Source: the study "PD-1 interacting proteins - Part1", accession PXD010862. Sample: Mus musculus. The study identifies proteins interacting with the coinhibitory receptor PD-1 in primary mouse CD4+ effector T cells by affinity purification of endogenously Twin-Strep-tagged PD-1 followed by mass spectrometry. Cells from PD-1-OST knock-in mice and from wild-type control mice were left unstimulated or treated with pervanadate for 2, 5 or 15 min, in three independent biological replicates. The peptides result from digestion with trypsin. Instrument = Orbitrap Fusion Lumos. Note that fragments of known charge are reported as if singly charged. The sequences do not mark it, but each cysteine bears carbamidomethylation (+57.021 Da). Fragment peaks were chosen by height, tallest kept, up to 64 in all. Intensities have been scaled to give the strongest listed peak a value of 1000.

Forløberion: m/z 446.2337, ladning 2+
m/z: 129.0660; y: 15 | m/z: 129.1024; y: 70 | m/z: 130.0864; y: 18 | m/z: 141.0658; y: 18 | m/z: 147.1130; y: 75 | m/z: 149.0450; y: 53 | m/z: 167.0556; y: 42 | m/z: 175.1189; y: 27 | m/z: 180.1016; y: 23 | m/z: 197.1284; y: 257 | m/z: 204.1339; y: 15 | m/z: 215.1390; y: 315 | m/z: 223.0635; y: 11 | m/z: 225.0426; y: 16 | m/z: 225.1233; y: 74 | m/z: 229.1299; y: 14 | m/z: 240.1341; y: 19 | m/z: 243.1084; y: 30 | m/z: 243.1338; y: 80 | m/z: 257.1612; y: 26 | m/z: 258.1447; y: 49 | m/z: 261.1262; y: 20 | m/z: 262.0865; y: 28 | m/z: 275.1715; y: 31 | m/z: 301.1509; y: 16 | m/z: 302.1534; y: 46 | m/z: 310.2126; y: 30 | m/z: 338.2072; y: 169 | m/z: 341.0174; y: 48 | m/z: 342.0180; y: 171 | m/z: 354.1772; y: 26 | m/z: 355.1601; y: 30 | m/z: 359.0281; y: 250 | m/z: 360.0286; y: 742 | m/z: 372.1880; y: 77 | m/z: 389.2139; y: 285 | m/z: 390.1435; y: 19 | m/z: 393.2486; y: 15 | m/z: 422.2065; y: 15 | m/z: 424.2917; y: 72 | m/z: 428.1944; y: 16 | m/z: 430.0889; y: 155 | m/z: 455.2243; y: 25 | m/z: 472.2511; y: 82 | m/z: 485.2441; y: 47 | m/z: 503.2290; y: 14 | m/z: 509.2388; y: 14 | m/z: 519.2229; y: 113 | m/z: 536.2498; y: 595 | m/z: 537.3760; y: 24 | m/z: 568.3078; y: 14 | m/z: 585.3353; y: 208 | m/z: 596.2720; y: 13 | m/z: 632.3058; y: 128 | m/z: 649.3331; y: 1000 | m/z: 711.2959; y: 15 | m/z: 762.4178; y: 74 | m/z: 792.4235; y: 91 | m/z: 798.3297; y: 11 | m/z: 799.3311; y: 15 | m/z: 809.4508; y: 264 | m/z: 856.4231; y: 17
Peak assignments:
ion	m/z
y1	147.1130
y2	275.1715
y3	389.2139
y4	536.2498
y5	649.3331
y6	762.4178
b2	243.1338
y1-H2O	129.1024
y1-NH3	130.0864
y2-H2O	257.1612
y2-NH3	258.1447
y3-NH3	372.1880
y4-CH4SO	472.2511
y4-NH3	519.2229
y5-CH4SO	585.3353
y5-NH3	632.3058
b2-H2O	225.1233
b3-H2O	338.2072
b4-H2O	485.2441
a2	215.1390
int(NQ)	243.1084
int(LM(ox))	261.1262
int(M(ox)N)	262.0865
int(M(ox)NQ)	390.1435
int(LM(ox)NQ)	503.2290
Proposed sequence: ELLM(ox)NQK (99%)
Calculated mass: 890.4532 Da
Precursor mass error: -0.3 ppm
Bond coverage: 6 of 6
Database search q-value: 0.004
From protein: Protein FAM107B (Fam107b, Q3TGF2)
Taxon: Mus musculus
Order not fixed by the main ion series: none